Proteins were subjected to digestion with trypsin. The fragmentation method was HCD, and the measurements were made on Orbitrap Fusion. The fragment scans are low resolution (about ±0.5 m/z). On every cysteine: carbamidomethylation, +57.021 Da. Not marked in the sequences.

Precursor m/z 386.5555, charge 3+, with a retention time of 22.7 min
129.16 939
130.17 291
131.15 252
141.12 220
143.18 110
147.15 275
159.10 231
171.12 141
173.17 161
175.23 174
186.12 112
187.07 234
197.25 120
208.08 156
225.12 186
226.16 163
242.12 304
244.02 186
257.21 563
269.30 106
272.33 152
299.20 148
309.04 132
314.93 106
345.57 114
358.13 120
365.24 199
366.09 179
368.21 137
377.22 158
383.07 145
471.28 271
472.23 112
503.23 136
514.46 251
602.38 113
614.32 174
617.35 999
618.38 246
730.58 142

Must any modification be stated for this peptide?
No modifications to list.

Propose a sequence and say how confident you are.
LQGEIGGDKLK
ID confidence: 99%
Runners-up: none

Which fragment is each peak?
  129.16 y1-H2O
  147.15 y1
  225.12 b2-NH3
  242.12 b2
  299.20 b3
  503.23 y4
  617.35 y6
  618.38 y6 isotope
  730.58 y7

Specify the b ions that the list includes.
b2 and b3.

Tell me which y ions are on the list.
y1, y4, y6 and y7.